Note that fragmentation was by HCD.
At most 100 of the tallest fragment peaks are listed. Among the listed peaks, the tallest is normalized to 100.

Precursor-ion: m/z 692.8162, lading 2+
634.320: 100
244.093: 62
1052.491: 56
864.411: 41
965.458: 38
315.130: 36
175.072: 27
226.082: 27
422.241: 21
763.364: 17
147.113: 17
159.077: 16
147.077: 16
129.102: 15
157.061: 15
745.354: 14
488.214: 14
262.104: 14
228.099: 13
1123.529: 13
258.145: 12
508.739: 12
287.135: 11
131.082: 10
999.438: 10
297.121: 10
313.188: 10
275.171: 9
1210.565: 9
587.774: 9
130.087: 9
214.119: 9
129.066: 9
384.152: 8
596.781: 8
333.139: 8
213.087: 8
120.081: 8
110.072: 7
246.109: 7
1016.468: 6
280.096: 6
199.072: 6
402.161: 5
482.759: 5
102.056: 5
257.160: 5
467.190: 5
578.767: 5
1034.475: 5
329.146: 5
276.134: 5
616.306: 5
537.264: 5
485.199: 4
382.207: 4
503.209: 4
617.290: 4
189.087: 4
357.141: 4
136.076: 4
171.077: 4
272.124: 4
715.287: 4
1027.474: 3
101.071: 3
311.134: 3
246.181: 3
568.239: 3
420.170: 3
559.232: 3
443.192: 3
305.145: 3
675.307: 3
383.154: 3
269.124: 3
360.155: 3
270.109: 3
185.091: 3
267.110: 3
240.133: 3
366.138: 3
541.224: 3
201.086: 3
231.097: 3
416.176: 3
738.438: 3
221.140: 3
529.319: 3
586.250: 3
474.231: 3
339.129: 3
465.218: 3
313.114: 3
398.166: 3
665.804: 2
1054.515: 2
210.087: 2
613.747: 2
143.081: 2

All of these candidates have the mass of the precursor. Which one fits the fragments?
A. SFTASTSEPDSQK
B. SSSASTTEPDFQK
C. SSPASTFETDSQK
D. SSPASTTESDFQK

The answer is B. The b and y ion matches total 2 for A, 15 for B, 5 for C and 7 for D.

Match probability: 99%
Marked peaks:
mz,ion
101.071,imm. Q
102.056,imm. E
120.081,imm. F
129.102,y(1)-H2O
130.087,y(1)-NH3
131.082,int SA-CO
147.077,a(2)
147.113,y(1)
157.061,b(2)-H2O
159.077,int SA
171.077,int ST-H2O
175.072,b(2)
185.091,int PD-CO
189.087,int ST
213.087,int PD
228.099,int SSA-H2O
231.097,int TE
244.093,b(3)-H2O
246.109,int SSA
257.160,y(2)-H2O
258.145,y(2)-NH3
262.104,b(3)
275.171,y(2)
276.134,int FQ
305.145,a(4)
315.130,b(4)-H2O
333.139,b(4)
360.155,int PDF
402.161,b(5)-H2O
420.170,b(5)
422.241,y(3)
474.231,y(8)-H2O(2+)
488.214,int PDFQ
503.209,b(6)-H2O
537.264,y(4)
596.781,y(11)-H2O(2+)
616.306,y(5)-H2O
617.290,y(5)-NH3
634.320,y(5)
745.354,y(6)-H2O
763.364,y(6)
864.411,y(7)
965.458,y(8)
1034.475,y(9)-H2O
1052.491,y(9)
1123.529,y(10)
1210.565,y(11)